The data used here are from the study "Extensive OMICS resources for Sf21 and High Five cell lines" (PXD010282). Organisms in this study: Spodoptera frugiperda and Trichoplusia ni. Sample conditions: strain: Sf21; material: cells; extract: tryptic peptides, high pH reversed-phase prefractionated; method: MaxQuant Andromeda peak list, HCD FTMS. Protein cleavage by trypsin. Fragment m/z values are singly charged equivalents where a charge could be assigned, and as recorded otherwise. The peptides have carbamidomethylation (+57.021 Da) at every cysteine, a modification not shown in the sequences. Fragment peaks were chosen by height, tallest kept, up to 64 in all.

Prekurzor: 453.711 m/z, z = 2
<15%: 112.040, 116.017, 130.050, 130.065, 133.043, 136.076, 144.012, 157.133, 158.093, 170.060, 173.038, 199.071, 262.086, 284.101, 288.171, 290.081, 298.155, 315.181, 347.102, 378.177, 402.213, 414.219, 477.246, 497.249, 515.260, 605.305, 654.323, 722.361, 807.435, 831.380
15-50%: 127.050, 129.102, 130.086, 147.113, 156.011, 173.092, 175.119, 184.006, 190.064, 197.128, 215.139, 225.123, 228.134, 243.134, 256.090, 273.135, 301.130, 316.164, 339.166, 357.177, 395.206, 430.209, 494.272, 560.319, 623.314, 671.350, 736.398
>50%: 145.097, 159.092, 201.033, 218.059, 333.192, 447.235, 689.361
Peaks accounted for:
y1 +K: 147.11
y2 +W: 333.19
y3 +N: 447.24
y4 +I: 560.32
y5 +E: 689.36
b2 +GC: 218.06
b3 +E: 347.10
y1-18: 129.10
y1-17: 130.09
y2-18: 315.18
y2-17: 316.16
y3-17: 430.21
y5-18: 671.35
y6-18: 831.38
a2: 190.06
int. EIN-18: 339.17
int. EIN: 357.18
C(cam) immonium: 133.04
W immonium: 159.09
Likeliest peptide: GCEINWK
ID confidence: confident
Competing matches: none found
Modifications: only the fixed ones | Chemical formula: C39H59N11O12S | Theoretical neutral mass: 905.4065 Da | Bond coverage: 5 of 6 | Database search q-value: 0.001 | From protein: Nucleosome assembly protein 1-like 1 isoform X1 (LOC118270957, A0A9R0D6Y5) | Location: 282-288 | Species: Spodoptera frugiperda | Measured neutral mass: 905.407 Da | Residues the ladder does not order: G1-C2